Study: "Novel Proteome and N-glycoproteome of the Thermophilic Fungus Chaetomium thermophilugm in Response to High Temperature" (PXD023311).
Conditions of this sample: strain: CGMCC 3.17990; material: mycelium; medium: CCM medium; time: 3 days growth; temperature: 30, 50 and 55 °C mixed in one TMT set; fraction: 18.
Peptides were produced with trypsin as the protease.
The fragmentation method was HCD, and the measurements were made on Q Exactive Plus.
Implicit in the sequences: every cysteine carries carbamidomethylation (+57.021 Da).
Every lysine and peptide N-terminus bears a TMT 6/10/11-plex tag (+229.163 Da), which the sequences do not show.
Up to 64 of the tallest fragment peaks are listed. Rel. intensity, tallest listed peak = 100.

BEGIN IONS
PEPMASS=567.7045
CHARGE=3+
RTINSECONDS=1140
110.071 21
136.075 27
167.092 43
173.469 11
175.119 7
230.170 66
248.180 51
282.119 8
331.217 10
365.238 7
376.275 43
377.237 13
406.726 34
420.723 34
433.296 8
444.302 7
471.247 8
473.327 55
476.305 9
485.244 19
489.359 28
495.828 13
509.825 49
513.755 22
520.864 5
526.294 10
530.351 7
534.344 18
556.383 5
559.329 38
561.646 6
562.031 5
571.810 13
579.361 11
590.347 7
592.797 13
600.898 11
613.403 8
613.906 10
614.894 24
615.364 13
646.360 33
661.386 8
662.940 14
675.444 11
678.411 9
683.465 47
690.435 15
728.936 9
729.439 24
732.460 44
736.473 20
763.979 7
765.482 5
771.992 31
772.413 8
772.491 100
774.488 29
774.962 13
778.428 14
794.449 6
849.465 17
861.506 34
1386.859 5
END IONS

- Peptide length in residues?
  Its length is 9 residues.

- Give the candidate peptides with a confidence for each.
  {"FVNAKPLPK": 0.99}

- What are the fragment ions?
  230.170 → whole tag
376.275 → y1+
377.237 → b1+
473.327 → y2+
476.305 → b2+
509.825 → b5++
520.864 → y5++
556.383 → y6++
562.031 → prec-NH3+++
590.347 → b3+
613.403 → y7++
613.906 → y7++ 13C
614.894 → b7++
661.386 → b4+
662.940 → y8++
683.465 → y4+

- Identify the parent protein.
  Zn(2)-C6 fungal-type domain-containing protein (CTHT_0011190, G0S0T7, Chaetomium thermophilum), residues 231 to 239.

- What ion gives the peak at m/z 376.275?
  The signal at m/z 376.275 is annotated y1+: the last residue (K), charge 1+.

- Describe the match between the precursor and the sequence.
  The theoretical m/z is 567.7059, which gives an error of -2.4 ppm.